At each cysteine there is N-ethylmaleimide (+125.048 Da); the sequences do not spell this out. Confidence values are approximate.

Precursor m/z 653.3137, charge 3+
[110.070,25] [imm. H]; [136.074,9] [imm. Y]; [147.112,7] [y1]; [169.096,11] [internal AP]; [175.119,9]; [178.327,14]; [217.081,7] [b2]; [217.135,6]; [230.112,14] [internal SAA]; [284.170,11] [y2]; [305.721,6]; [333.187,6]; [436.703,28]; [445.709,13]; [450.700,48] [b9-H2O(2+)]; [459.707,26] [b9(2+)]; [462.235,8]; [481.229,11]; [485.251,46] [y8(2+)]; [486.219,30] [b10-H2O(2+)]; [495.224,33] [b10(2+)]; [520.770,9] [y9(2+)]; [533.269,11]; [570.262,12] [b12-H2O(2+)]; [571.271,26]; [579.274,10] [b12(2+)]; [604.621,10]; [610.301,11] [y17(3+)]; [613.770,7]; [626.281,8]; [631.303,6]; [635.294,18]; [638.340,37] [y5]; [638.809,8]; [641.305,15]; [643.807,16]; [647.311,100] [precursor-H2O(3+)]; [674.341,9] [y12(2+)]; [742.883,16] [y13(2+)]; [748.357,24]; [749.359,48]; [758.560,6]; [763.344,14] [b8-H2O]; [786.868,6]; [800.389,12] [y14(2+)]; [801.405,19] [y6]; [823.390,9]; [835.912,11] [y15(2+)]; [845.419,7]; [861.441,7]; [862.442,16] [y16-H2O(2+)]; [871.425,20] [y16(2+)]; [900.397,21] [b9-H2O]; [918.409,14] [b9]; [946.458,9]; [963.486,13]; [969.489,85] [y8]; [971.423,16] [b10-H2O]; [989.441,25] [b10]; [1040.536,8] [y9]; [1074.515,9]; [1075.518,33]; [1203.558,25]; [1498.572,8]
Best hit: ESAADHGLHAPAYPWAHK
Confidence: very high
Chemical formula: C89H124N26O25; Explained intensity: 63%; Bond coverage: 12 of 17; Neutral mass: 1956.919 Da; Residues whose order the peaks leave open: G7-H9, P11-A12, P14-A16

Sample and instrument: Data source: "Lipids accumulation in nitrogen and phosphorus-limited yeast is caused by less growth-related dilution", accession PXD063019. The study's record names Yarrowia lipolytica and Rhodotorula toruloides. Conditions of this sample: strain: IFO0880; material: cells; method: label-free data-dependent acquisition, Orbitrap Fusion Lumos. The peptides result from digestion with trypsin. Fragmentation method: HCD.